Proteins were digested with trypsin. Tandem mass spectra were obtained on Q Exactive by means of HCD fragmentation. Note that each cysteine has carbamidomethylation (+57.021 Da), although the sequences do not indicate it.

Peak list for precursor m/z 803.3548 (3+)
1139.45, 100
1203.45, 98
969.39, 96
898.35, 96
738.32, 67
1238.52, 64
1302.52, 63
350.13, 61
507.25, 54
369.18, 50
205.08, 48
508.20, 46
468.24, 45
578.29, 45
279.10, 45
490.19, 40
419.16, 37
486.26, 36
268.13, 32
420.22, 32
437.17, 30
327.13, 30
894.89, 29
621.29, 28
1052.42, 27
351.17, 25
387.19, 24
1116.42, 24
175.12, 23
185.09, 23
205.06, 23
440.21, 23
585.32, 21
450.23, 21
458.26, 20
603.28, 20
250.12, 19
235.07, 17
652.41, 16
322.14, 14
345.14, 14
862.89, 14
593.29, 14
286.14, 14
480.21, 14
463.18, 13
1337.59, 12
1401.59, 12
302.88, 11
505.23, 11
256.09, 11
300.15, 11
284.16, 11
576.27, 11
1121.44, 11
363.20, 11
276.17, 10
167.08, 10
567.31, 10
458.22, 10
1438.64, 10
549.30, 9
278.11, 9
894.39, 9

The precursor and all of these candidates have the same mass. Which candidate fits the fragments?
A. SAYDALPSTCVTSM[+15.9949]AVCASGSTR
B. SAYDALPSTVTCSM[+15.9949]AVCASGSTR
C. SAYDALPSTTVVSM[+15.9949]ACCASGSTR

C, sequence SAYDALPSTTVVSM[+15.9949]ACCASGSTR. Matched fragment ions of the b and y series: 12 for A, 13 for B and 18 for C.

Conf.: 99%
Peak assignments:
- 167.08: int(PS-18)
- 175.12: y1
- 185.09: int(PS)
- 235.07: int(SM[+15.9949])
- 268.13: int(PST-18)
- 276.17: y2
- 279.10: int(YD)
- 286.14: int(PST)
- 300.15: int(DAL)
- 322.14: b3
- 350.13: int(AYD)
- 363.20: y3
- 387.19: int(PSTT)
- 419.16: b4-18
- 420.22: y4
- 437.17: b4
- 480.21: a5
- 486.26: int(PSTTV)
- 490.19: b5-18
- 507.25: y5
- 508.20: b5
- 578.29: y6
- 585.32: int(PSTTVV)
- 593.29: a6
- 603.28: b6-18
- 621.29: b6
- 738.32: y7
- 894.39: y17^2
- 898.35: y8
- 969.39: y9
- 1052.42: y10-64
- 1116.42: y10
- 1139.45: y11-64
- 1203.45: y11
- 1238.52: y12-64
- 1302.52: y12
- 1337.59: y13-64
- 1401.59: y13
- 1438.64: y14-64